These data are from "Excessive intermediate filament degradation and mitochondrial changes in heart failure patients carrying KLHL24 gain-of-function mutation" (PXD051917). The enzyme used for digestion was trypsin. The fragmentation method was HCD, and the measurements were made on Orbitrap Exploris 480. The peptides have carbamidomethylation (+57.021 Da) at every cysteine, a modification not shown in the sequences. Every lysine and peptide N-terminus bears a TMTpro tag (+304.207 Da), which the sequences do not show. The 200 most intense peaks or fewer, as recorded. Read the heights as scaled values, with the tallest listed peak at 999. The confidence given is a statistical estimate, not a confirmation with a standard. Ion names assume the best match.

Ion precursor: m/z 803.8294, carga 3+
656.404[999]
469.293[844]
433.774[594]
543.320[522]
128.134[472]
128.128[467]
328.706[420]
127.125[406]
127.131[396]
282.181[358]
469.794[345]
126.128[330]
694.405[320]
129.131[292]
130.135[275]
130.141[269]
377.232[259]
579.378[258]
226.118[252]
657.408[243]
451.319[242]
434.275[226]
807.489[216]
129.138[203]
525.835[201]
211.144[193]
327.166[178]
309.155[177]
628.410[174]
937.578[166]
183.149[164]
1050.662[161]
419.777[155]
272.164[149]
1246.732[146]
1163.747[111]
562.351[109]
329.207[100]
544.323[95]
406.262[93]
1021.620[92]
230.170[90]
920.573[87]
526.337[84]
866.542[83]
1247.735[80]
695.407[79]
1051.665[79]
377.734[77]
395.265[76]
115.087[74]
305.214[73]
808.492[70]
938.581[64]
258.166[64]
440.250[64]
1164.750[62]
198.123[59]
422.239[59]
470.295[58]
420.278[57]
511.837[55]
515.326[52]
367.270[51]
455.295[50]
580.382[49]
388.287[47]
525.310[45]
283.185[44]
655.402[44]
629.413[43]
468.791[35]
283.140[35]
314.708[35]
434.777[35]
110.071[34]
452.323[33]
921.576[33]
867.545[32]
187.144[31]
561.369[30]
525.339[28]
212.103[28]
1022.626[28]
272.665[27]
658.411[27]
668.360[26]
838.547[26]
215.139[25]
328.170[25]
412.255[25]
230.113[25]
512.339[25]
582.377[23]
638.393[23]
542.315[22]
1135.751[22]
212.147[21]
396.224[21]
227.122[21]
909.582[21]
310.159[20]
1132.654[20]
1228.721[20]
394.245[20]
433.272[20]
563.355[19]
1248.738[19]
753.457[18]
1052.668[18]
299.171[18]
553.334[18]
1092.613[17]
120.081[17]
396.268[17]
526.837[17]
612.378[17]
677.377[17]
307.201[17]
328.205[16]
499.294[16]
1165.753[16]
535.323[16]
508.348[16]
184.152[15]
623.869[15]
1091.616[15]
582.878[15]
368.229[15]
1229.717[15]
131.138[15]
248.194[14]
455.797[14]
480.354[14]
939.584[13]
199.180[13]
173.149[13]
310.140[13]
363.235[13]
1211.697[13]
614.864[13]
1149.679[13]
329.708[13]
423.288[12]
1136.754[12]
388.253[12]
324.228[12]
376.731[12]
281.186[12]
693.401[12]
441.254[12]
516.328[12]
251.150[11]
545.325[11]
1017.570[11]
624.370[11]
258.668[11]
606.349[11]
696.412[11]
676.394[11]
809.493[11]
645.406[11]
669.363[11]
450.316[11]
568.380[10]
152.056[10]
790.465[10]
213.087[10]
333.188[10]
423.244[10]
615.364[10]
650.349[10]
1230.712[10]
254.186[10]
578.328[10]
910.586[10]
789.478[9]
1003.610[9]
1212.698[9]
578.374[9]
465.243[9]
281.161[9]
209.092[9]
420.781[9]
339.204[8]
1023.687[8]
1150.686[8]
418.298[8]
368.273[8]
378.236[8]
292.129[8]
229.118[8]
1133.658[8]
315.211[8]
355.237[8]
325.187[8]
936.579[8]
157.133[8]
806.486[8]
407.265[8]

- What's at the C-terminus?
  Lysine, symbol K.

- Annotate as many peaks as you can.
  451.319 (y1 +K) | 579.378 (y2 +Q) | 694.405 (y3 +D) | 807.489 (y4 +L) | 920.573 (y5 +L) | 1021.620 (y6 +T) | 1149.679 (y7 +Q) | 1246.732 (y8 +P) | 623.869 (y8²⁺) | 406.262 (b1 +T) | 543.320 (b2 +H) | 272.164 (b2²⁺) | 656.404 (b3 +L) | 328.706 (b3²⁺) | 753.457 (b4 +P) | 377.232 (b4²⁺) | 866.542 (b5 +L) | 433.774 (b5²⁺) | 937.578 (b6 +A) | 469.293 (b6²⁺) | 1050.662 (b7 +L) | 525.835 (b7²⁺) | 1163.747 (b8 +L) | 582.377 (b8²⁺) | 561.369 (y2-H2O) | 562.351 (y2-NH3) | 676.394 (y3-H2O) | 677.377 (y3-NH3) | 789.478 (y4-H2O) | 790.465 (y4-NH3) | 1003.610 (y6-H2O) | 1132.654 (y7-NH3) | 1228.721 (y8-H2O) | 614.864 (y8-H2O²⁺) | 525.310 (b2-H2O) | 638.393 (b3-H2O) | 368.229 (b4-H2O²⁺) | 515.326 (a2) | 628.410 (a3) | 838.547 (a5) | 909.582 (a6) | 1135.751 (a8) | 183.149 (internal LP-CO) | 187.144 (internal TL-CO) | 198.123 (internal PQ-CO) | 211.144 (internal LP) | 212.103 (internal QT-H2O) | 215.139 (internal TL) | 226.118 (internal PQ) | 229.118 (internal LD) | 230.113 (internal QT) | 251.150 (internal HL) | 282.181 (internal PLA) | 309.155 (internal PQT-H2O) | 324.228 (internal LPL) | 327.166 (internal PQT) | 339.204 (internal LPQ) | 395.265 (internal LPLA) | 440.250 (internal LPQT) | 508.348 (internal PLALL) | 553.334 (internal PQTLL) | 668.360 (internal PQTLLD) | 110.071 (imm H) | 305.214 (cleaved tag) | 126.128 (reporter) | 127.125 (reporter) | 127.131 (reporter) | 128.128 (reporter) | 128.134 (reporter) | 129.131 (reporter) | 129.138 (reporter) | 130.135 (reporter) | 130.141 (reporter) | 131.138 (reporter) | 184.152 (internal LP-CO 13C) | 212.147 (internal LP 13C) | 227.122 (internal PQ 13C) | 272.665 (b2²⁺ 13C) | 283.185 (internal PLA 13C) | 310.159 (internal PQT-H2O 13C) | 328.170 (internal PQT 13C) | 329.207 (b3²⁺ 13C) | 329.708 (b3²⁺ 13C2) | 377.734 (b4²⁺ 13C) | 378.236 (b4²⁺ 13C2) | 396.268 (internal LPLA 13C) | 407.265 (b1 13C) | 434.275 (b5²⁺ 13C) | 434.777 (b5²⁺ 13C2) | 441.254 (internal LPQT 13C) | 452.323 (y1 13C) | 469.794 (b6²⁺ 13C) | 470.295 (b6²⁺ 13C2) | 516.328 (a2 13C) | 526.337 (b7²⁺ 13C) | 526.837 (b7²⁺ 13C2) | 544.323 (b2 13C) | 545.325 (b2 13C2) | 563.355 (y2-NH3 13C) | 580.382 (y2 13C) | 582.878 (b8²⁺ 13C) | 615.364 (y8-H2O²⁺ 13C) | 624.370 (y8²⁺ 13C) | 629.413 (a3 13C) | 657.408 (b3 13C) | 658.411 (b3 13C2) | 669.363 (internal PQTLLD 13C) | 695.407 (y3 13C) | 696.412 (y3 13C2) | 808.492 (y4 13C) | 809.493 (y4 13C2) | 867.545 (b5 13C) | 910.586 (a6 13C) | 921.576 (y5 13C) | 938.581 (b6 13C) | 939.584 (b6 13C2) | 1022.626 (y6 13C) | 1051.665 (b7 13C) | 1052.668 (b7 13C2) | 1133.658 (y7-NH3 13C) | 1136.754 (a8 13C) | 1150.686 (y7 13C) | 1164.750 (b8 13C) | 1165.753 (b8 13C2) | 1229.717 (y8-H2O 13C) | 1230.712 (y8-H2O 13C2) | 1247.735 (y8 13C) | 1248.738 (y8 13C2)

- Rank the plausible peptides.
  THLPLALLPQTLLDQK
How sure: almost certain

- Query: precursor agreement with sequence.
  That is an error of +0.5 ppm, since the calculated m/z is 803.8290.